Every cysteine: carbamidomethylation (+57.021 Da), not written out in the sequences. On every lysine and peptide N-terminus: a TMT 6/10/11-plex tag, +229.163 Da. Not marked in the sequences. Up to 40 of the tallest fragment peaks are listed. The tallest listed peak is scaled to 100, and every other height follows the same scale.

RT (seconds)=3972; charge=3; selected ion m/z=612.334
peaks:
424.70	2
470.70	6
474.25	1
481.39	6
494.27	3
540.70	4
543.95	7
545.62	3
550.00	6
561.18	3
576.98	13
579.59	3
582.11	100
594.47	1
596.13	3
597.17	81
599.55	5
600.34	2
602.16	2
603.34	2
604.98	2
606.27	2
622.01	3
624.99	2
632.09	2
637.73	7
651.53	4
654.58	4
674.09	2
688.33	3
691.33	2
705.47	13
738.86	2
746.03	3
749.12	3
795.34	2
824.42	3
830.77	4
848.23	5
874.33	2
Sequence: AYDGLVIQNASDIAR
Estimated confidence: 0.90
Chemical formula: C77[13C]4H132N21[15N]O26 | Calculated mass: 1833.9788 Da | Explained intensity: 5% | Bonds covered: 4 of 14 | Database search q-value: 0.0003 | Protein's organism: Mus musculus | Neutral mass: 1833.980 Da | Order not shown by the fragments: A1-L5, Q8-N9, A10-R15
Peak identities: y6 (632.09), y8 (874.33), y9^2+ (494.27), b5 (749.12), b6 (848.23)

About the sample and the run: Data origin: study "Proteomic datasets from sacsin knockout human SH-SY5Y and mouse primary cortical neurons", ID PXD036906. Source species: Mus musculus. Protein digestion was performed with trypsin. Frag. method: CID. Fragment m/z values are accurate only to about 0.5.